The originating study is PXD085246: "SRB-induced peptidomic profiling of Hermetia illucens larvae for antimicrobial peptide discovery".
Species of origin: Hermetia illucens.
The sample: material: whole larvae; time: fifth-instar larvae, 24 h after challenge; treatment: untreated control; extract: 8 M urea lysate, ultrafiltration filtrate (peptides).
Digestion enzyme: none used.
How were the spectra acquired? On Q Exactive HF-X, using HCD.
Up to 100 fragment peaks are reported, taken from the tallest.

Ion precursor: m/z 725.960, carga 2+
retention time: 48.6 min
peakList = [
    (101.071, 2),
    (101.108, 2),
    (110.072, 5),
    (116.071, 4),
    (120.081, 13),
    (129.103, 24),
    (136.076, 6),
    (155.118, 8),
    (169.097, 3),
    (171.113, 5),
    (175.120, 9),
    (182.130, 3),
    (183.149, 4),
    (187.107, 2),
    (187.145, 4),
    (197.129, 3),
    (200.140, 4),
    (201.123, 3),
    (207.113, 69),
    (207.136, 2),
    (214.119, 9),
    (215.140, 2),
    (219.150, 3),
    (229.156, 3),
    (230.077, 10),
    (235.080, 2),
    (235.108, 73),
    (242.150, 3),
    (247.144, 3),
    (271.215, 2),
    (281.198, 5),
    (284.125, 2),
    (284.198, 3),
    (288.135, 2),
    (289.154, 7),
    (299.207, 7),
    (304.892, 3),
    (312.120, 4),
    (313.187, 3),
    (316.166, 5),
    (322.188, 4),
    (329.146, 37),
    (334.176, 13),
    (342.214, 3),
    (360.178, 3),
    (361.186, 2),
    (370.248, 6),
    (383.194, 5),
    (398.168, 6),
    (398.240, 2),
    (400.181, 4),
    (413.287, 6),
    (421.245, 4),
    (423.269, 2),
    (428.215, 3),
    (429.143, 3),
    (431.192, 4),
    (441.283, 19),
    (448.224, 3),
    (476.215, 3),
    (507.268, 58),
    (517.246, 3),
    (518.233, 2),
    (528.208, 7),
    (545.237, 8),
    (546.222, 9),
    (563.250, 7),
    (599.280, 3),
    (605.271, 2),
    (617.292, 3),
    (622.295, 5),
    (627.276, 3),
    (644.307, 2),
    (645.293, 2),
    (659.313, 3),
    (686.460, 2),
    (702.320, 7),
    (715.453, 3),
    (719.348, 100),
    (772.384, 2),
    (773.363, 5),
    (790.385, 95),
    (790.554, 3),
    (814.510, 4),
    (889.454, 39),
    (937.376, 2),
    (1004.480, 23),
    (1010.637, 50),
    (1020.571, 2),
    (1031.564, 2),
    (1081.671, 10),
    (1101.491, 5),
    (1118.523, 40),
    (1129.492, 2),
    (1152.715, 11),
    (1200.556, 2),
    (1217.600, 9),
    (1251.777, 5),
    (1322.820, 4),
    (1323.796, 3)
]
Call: KAVAAPVVAARSVLV
Conf.: 90%
Mods: none
Monoisotopic mass: 1449.9031 Da
Explained intensity: 14%
Taxon: Hermetia illucens
Measured neutral mass: 1449.905 Da
Order not fixed by the main ion series: P6-V7, A9-V15
Fragment assignments:
| m/z | ion |
|---|---|
| 715.453 | y7 |
| 814.510 | y8 |
| 1010.637 | y10 |
| 1081.671 | y11 |
| 1152.715 | y12 |
| 1251.777 | y13 |
| 1322.820 | y14 |
| 200.140 | b2 |
| 299.207 | b3 |
| 370.248 | b4 |
| 441.283 | b5 |
| 182.130 | b2-18 |
| 281.198 | b3-18 |
| 423.269 | b5-18 |
| 101.108 | a1 |
| 271.215 | a3 |
| 413.287 | a5 |